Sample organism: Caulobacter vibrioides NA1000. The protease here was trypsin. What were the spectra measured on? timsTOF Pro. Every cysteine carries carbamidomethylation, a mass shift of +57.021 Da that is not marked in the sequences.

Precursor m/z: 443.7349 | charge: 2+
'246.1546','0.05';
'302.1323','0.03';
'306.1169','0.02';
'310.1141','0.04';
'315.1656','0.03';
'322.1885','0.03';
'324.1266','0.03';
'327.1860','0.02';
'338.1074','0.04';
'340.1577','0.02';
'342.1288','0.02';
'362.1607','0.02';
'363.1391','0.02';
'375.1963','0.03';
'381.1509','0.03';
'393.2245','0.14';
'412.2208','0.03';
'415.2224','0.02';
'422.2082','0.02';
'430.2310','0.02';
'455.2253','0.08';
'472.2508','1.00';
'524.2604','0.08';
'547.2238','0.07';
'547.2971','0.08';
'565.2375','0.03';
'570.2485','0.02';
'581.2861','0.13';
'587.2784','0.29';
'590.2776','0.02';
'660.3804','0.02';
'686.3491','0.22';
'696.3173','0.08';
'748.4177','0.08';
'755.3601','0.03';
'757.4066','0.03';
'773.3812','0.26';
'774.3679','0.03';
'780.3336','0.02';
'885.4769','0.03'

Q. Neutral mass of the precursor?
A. That works out to 885.455 Da: (m/z − 1.00728) × 2.

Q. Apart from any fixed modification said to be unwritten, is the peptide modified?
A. No.

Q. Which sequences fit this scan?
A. LSVDPEAR (very strong)

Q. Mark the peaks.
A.
- 246.1546: y2
- 302.1323: SVD internal
- 342.1288: DPE internal
- 375.1963: y3
- 415.2224: b4
- 455.2253: y4-NH3
- 472.2508: y4
- 570.2485: y5-NH3
- 587.2784: y5
- 686.3491: y6
- 755.3601: y7-H2O
- 773.3812: y7

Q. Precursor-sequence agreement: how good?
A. The calculated value is m/z 443.7351, and the resulting error is -0.4 ppm.